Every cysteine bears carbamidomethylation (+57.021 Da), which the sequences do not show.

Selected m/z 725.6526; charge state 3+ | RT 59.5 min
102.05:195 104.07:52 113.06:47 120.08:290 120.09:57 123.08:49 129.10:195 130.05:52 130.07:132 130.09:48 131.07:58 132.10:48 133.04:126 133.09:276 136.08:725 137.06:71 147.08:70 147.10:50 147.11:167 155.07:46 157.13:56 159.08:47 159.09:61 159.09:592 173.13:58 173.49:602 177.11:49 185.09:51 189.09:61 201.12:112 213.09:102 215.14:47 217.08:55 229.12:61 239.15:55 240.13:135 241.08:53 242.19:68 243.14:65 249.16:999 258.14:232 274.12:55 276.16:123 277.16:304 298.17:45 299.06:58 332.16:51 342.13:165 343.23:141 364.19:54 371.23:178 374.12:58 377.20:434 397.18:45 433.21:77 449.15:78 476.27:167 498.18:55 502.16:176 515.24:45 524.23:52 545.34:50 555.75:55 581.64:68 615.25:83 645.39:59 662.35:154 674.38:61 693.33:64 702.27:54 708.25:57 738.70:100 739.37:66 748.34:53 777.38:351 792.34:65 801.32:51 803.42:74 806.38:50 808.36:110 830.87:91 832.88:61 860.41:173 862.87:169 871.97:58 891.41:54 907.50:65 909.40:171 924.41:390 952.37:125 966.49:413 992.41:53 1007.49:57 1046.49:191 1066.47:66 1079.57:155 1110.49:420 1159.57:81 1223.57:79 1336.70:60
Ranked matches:
1. YISSPDECLWM(ox)DWVTEK 99%
Calculated monoisotopic mass: 2173.9336 Da
Mass error: +1.1 ppm
Share of listed intensity explained: 58%
Bonds covered: 13 of 16
Source protein: Metalloproteinase inhibitor 2 (TIMP2, P16035)
Location: 165-181
Protein's organism: Homo sapiens
Stretches of unproven order: Y1-I2, P5-E7
Annotated peaks: imm E at 102.05 | y1-H2O at 129.10 | y1-NH3 at 130.09 | imm C(cam) at 133.04 | imm Y at 136.08 | y1 at 147.11 | imm W at 159.09 | internal IS-CO at 173.13 | internal SP at 185.09 | internal IS at 201.12 | internal PD at 213.09 | a2 at 249.16 | y2-H2O at 258.14 | internal CL at 274.12 | y2 at 276.16 | b2 at 277.16 | internal PDE at 342.13 | b3 at 364.19 | y3 at 377.20 | b4-H2O at 433.21 | internal WM(ox)D at 449.15 | y4 at 476.27 | internal PDEC at 502.16 | y8 2+ at 555.75 | internal PDECL at 615.25 | y5 at 662.35 | y6 at 777.38 | b7 at 792.34 | internal PDECLW at 801.32 | y13-CH4SO 2+ at 830.87 | y7-CH4SO at 860.41 | y13 2+ at 862.87 | y7 at 924.41 | b8 at 952.37 | y8-CH4SO at 1046.49 | y8 at 1110.49 | y9-CH4SO at 1159.57 | y9 at 1223.57

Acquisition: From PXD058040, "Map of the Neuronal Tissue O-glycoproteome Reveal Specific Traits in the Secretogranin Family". The sample was prepared from Homo sapiens. Sample conditions: strain: SH-SY5Y; material: conditioned culture medium (secretome); genotype: wild type; medium: serum-free RPMI. The protease here was trypsin. How were the spectra acquired? On Orbitrap Fusion, using HCD.